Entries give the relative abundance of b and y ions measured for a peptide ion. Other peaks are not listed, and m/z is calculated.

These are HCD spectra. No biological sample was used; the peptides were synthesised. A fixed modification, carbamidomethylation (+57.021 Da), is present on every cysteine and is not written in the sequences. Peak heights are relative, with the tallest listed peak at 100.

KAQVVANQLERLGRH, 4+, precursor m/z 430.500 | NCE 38
110.071  26 "imm(H)"
156.077  26 "y1"
200.139  24 "b2"
263.671  2 "b5^2+"
312.178  3 "y2"
319.696  10 "y5^2+"
328.198  39 "b3"
369.199  6 "y3"
384.217  18 "y6^2+"
427.266  100 "b4"
440.759  23 "y7^2+"
482.283  8 "y4"
504.789  16 "y8^2+"
526.335  20 "b5"
561.810  29 "y9^2+"
597.329  39 "y10^2+"
646.863  3 "y11^2+"
711.415  1 "b7"

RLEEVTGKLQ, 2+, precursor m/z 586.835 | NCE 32
147.076  47 "y1"
260.160  40 "y2"
388.255  5 "y3"
399.235  7 "b3"
445.277  5 "y4"
457.259  5 "b8^2+"
513.801  92 "b9^2+"
528.278  15 "b4"
546.325  4 "y5"
627.346  25 "b5"
728.394  40 "b6"
785.415  64 "b7"
913.510  100 "b8"
1026.594  19 "b9"

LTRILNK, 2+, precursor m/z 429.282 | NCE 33
147.113  93 "y1"
215.139  10 "b2"
242.666  3 "b4^2+"
244.166  3 "y4^2+"
261.156  43 "y2"
299.208  2 "b5^2+"
371.240  76 "b3"
372.740  12 "y6^2+"
374.240  9 "y3"
484.324  56 "b4"
487.324  8 "y4"
597.408  98 "b5"
643.425  16 "y5"
711.451  100 "b6"
744.473  59 "y6"

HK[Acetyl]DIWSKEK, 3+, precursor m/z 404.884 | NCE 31
147.113  27 "y1"
212.103  6 "b3^2+"
246.145  5 "y4^2+"
276.155  32 "y2"
308.172  51 "b2"
339.184  5 "y5^2+"
361.685  6 "b5^2+"
395.727  4 "y6^2+"
404.250  27 "y3"
423.199  100 "b3"
491.282  97 "y4"
533.769  5 "b8^2+"
536.283  73 "b4"
538.293  5 "y8^2+"
677.362  32 "y5"
722.362  4 "b5"
790.446  2 "y6"
809.394  3 "b6"
937.489  2 "b7"

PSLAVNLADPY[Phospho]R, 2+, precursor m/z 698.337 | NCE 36
175.119  10 "y1"
185.092  19 "b2"
298.176  21 "b3"
369.213  24 "b4"
468.282  2 "b5"
515.201  100 "y3"
582.325  2 "b6"
630.228  6 "y4"
701.265  16 "y5"
814.349  11 "y6"
928.392  26 "y7"
1027.461  16 "y8"
1098.498  13 "y9"
1211.582  4 "y10"
1298.614  6 "y11"

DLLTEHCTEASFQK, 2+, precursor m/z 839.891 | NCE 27
147.113  35 "y1"
229.118  79 "b2"
275.171  35 "y2"
342.202  37 "b3"
422.240  29 "y3"
443.250  24 "b4"
509.272  37 "y4"
550.240  5 "b9^2+"
554.248  55 "y9^2+"
572.293  7 "b5"
580.309  35 "y5"
585.758  7 "b10^2+"
618.769  15 "y10^2+"
629.274  6 "b11^2+"
669.293  100 "y11^2+"
709.352  40 "y6"
725.835  95 "y12^2+"
766.838  2 "b13^2+"
782.377  64 "y13^2+"
810.399  32 "y7"
869.382  22 "b7"
970.430  80 "y8"
1099.472  31 "b9"
1107.489  84 "y9"
1170.510  40 "b10"
1236.531  40 "y10"
1257.542  29 "b11"
1337.579  59 "y11"
1404.610  16 "b12"
1450.663  9 "y12"
1532.669  26 "b13"

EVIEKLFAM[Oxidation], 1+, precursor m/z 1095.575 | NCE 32
166.053  5 "y1"
229.118  34 "b2"
237.090  9 "y2"
342.202  34 "b3"
384.159  4 "y3"
471.245  34 "b4"
497.243  4 "y4"
599.340  24 "b5"
625.338  23 "y5"
712.424  100 "b6"
754.380  11 "y6"
859.492  38 "b7"
867.464  5 "y7"
930.529  18 "b8"

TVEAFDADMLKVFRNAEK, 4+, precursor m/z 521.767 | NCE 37
147.113  27 "y1"
201.123  88 "b2"
276.155  8 "y2"
330.166  6 "b3"
347.193  6 "y3"
401.203  4 "b4"
412.569  3 "y10^3+"
432.240  4 "y7^2+"
461.235  8 "y4"
474.590  6 "y12^3+"
496.288  29 "y8^2+"
512.933  4 "y13^3+"
552.830  22 "y9^2+"
561.956  6 "y14^3+"
611.295  2 "b11^2+"
617.337  20 "y5"
618.350  50 "y10^2+"
675.864  39 "y11^2+"
711.382  74 "y12^2+"
764.405  55 "y6"
768.896  100 "y13^2+"
842.430  40 "y14^2+"
863.473  83 "y7"
869.435  3 "b15^2+"
877.948  11 "y15^2+"
991.568  55 "y8"
1104.652  19 "y9"
1235.693  8 "y10"
1350.720  3 "y11"

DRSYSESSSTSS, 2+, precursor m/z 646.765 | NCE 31
106.050  18 "y1"
193.082  93 "y2"
272.135  15 "b2"
294.130  18 "y3"
369.656  16 "b6^2+"
413.172  25 "b7^2+"
456.688  13 "b8^2+"
522.231  25 "b4"
609.263  22 "b5"
738.305  80 "b6"
825.337  70 "b7"
912.369  100 "b8"
999.401  86 "b9"
1100.449  93 "b10"

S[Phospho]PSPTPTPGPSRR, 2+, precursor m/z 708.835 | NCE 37
175.119  15 "y1"
265.058  3 "b2"
335.193  6 "y6^2+"
352.090  2 "b3"
434.243  16 "y8^2+"
515.305  2 "y4"
533.294  40 "y10^2+"
576.810  30 "y11^2+"
625.336  100 "y12^2+"
669.379  16 "y6"
770.427  1 "y7"
867.480  15 "y8"
968.527  3 "y9"
1065.580  11 "y10"

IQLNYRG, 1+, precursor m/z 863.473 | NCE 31
232.140  11 "y2"
242.150  100 "b2"
355.234  40 "b3"
395.204  20 "y3"
469.277  19 "b4"
509.247  7 "y4"
622.331  13 "y5"
632.340  18 "b5"
788.441  39 "b6"

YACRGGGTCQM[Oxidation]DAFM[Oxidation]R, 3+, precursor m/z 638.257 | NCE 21
235.108  20 "b2"
465.694  40 "y7^2+"
469.223  40 "y3"
492.195  40 "b9^2+"
540.260  40 "y4"
545.709  40 "y8^2+"
556.224  60 "b10^2+"
629.742  80 "b11^2+"
655.287  80 "y5"
687.255  40 "b12^2+"
722.774  40 "b13^2+"
802.322  60 "y6"
823.352  40 "b8"
839.831  100 "y14^2+"
875.350  20 "y15^2+"
930.381  40 "y7"
983.382  20 "b9"